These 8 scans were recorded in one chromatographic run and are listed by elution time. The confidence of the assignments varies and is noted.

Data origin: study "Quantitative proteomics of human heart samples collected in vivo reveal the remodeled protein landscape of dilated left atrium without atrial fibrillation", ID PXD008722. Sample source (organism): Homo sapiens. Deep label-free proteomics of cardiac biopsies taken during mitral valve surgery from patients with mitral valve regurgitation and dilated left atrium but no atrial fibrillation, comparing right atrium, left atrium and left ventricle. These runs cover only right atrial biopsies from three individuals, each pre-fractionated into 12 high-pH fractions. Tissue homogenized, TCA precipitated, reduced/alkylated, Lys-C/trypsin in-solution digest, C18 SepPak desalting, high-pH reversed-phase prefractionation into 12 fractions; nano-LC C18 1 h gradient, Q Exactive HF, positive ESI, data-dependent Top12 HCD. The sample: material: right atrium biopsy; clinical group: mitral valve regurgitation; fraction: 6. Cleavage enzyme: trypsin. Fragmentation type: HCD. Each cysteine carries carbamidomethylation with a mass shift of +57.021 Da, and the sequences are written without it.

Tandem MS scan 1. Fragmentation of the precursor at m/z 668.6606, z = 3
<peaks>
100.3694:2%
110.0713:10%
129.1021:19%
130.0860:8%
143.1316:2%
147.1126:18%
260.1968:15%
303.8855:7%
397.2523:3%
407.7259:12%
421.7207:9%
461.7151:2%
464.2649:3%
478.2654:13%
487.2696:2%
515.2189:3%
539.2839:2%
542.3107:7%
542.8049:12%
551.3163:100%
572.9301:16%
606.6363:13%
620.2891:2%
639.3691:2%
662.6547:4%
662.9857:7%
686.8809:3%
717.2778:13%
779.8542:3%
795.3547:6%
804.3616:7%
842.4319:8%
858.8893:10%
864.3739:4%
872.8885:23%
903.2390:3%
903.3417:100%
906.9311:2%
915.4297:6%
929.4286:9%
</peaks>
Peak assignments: no ion series assigned
Best hit: none found

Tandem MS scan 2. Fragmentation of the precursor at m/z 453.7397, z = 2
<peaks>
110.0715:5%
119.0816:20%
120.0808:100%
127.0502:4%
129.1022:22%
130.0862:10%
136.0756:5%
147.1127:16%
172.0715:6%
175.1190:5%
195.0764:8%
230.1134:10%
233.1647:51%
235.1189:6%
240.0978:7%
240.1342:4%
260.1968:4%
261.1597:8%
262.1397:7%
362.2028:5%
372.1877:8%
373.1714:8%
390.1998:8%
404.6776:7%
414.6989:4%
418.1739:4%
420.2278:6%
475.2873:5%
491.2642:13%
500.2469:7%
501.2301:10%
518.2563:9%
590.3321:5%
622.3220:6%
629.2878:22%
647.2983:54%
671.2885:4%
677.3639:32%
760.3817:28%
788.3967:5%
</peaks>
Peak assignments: y6 at 677.36, y1-H2O at 129.10, y1 at 147.11, y4 at 491.26, y1-NH3 at 130.09, b2 at 230.11, y3 at 420.23, y7-NH3 at 788.40, y5 at 590.33, y2 at 260.20
Best hit: TQSVACIK
Reliability: secure
Modified residues: only the fixed ones; Bond coverage: 6 of 7; Residues the ladder does not order: T1-Q2

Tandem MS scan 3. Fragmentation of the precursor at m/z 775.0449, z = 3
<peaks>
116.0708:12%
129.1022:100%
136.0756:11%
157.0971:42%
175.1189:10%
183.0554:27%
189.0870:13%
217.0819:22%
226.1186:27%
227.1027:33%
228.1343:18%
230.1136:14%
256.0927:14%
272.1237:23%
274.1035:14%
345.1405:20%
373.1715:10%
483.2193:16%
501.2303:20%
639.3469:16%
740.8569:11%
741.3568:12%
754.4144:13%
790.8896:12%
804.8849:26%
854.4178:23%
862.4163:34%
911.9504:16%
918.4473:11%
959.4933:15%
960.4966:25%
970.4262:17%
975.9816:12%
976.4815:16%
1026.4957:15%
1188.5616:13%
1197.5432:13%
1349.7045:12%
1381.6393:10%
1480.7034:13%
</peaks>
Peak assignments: no ion series assigned
Best hit: no reliable match

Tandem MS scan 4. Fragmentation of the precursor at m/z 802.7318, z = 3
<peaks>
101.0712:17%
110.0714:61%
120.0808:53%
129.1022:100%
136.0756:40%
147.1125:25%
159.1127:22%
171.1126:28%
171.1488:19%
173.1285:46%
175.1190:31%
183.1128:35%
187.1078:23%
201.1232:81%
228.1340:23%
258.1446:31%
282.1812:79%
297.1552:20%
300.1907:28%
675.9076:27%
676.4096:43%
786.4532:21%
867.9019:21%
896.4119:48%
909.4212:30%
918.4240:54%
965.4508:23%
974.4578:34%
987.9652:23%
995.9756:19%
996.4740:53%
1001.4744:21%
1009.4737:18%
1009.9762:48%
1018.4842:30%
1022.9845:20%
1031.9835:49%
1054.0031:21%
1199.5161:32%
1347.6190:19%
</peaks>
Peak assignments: no ion series assigned
Best hit: none found

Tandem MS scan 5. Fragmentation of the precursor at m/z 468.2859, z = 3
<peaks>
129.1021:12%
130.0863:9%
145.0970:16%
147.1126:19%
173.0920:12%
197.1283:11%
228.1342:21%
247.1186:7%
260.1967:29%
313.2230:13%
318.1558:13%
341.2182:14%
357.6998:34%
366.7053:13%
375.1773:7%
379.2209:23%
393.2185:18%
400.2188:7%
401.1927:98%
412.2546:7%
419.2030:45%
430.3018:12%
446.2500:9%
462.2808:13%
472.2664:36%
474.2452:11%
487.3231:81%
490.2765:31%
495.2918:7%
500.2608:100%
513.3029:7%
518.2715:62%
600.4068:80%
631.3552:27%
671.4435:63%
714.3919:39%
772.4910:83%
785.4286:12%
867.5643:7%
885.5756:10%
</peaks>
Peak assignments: y5 at 600.41, y2 at 260.20, y1 at 147.11, b6-H2O(2+) at 393.22, prec-H2O(3+) at 462.28, y1-H2O at 129.10, b6-H2O at 785.43, y1-NH3 at 130.09
Best hit: QYIRELNLIIK
Reliability: favoured

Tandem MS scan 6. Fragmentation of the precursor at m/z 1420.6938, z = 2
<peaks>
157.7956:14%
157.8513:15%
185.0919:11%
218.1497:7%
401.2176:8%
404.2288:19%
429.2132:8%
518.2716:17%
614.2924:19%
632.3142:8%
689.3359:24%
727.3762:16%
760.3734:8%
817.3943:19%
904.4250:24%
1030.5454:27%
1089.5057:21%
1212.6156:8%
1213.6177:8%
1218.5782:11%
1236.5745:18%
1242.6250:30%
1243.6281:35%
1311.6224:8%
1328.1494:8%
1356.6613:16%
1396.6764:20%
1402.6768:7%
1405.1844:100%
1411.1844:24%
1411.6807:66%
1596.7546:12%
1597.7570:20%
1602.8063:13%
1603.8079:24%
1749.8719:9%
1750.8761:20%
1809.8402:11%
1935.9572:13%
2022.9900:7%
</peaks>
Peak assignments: no ion series assigned
Best hit: no reliable match

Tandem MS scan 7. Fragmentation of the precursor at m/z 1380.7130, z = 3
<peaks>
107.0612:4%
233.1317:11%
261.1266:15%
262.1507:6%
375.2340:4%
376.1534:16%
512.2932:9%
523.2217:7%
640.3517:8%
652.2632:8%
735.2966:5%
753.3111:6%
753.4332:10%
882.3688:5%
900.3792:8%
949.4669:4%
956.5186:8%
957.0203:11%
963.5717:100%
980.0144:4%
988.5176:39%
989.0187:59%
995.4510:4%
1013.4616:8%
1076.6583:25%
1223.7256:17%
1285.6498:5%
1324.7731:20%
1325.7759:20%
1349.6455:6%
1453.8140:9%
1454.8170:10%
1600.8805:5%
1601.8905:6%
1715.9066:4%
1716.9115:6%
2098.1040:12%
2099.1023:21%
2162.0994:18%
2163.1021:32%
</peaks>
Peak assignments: no ion series assigned
Best hit: no reliable match

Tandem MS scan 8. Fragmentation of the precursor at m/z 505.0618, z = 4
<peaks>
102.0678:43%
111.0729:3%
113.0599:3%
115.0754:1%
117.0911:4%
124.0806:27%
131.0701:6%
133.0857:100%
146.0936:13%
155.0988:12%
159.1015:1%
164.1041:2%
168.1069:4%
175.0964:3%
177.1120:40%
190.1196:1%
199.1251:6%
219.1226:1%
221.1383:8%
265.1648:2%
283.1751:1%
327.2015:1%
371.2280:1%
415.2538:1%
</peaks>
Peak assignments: no ion series assigned
Best hit: no confident match